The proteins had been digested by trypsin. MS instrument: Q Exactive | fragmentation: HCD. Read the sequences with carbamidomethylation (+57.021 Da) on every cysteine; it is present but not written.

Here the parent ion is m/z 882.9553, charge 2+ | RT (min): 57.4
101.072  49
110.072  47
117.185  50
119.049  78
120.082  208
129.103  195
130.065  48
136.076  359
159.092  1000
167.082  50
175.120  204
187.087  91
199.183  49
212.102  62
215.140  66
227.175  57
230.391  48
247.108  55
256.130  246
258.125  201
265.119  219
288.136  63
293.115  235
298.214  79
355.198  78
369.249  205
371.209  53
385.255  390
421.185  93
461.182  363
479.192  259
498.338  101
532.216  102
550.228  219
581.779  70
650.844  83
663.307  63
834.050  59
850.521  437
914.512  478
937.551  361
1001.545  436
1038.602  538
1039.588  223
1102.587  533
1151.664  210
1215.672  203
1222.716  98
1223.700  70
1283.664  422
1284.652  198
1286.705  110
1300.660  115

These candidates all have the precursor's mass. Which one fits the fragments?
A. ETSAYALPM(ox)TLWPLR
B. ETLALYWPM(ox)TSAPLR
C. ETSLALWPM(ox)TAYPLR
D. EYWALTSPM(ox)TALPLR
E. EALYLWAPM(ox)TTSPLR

Pick D, EYWALTSPM(ox)TALPLR.

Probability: 0.99
Peak assignments: {"175.120": "y1", "385.255": "y3", "498.338": "y4", "914.512": "y8", "1001.545": "y9", "1102.587": "y10", "1215.672": "y11", "1286.705": "y12", "293.115": "b2", "479.192": "b3", "550.228": "b4", "663.307": "b5", "1222.716": "y12-CH4SO", "461.182": "b3-H2O", "532.216": "b4-H2O", "265.119": "a2", "215.140": "internal LT", "258.125": "internal WA", "371.209": "internal WAL", "421.185": "internal YWA", "136.076": "Imm-Y", "159.092": "Imm-W"}